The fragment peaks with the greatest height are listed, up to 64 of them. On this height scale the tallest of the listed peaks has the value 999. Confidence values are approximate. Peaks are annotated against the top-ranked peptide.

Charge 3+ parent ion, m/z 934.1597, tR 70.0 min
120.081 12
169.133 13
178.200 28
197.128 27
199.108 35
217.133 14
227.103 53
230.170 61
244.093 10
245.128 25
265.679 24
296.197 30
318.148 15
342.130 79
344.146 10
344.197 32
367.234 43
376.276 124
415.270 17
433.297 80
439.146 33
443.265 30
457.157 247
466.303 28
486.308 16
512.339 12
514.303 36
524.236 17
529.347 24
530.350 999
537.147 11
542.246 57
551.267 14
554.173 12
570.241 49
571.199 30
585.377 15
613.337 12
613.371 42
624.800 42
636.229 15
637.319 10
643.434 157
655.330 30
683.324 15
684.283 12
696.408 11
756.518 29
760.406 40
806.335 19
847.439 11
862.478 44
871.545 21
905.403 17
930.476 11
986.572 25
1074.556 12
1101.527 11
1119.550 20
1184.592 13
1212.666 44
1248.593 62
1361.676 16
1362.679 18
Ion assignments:
120.081 → immonium F
169.133 → internal PV-CO
197.128 → internal PV
199.108 → internal PE-CO
217.133 → a2
227.103 → internal PE
230.170 → cleaved tag
244.093 → internal NE
245.128 → b2
265.679 → y3(2+)
296.197 → internal PVV
318.148 → internal AVM[Oxidation]
342.130 → internal PED
344.146 → internal DDL
344.197 → b3
367.234 → internal PVVA
376.276 → y1
415.270 → a4
433.297 → y2
443.265 → b4
457.157 → internal PEDD
466.303 → internal PVVAV
486.308 → a5
512.339 → y3-H2O
514.303 → b5
530.350 → y3
570.241 → internal PEDDL
585.377 → a6
613.337 → internal PVVAVM[Oxidation]
613.371 → b6
643.434 → y4
683.324 → internal PEDDLL
696.408 → b7-CH4SO
756.518 → y5
760.406 → b7
847.439 → b8
871.545 → y6
930.476 → b9-H2O
986.572 → y7
1119.550 → b11
1184.592 → b12-CH4SO
1212.666 → y9
1248.593 → b12
1361.676 → b13
1362.679 → b13 13C
Proposed sequence: FPVVAVM[Oxidation]STGNELLNPEDDLLPGK[TMT6plex], probability 0.99
Elemental formula: C122[13C]4H203N28[15N]O40S
Calculated mass: 2799.4567 Da
Precursor mass error: +0.2 ppm
Share of listed intensity explained: 86%
Taxon: Mus musculus
Observed mass: 2799.457 Da

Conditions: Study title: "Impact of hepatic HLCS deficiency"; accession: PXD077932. organism=Mus musculus. Sample details: run type: fraction series; material: liver; genotype: Hlcs floxed; time: 24 h fasted; tmt mix: eGFP-injected control and iCre-injected Hlcs liver knockout; fraction: 14. Digestion was done with trypsin. The fragmentation method was HCD, and the measurements were made on Orbitrap Fusion Lumos.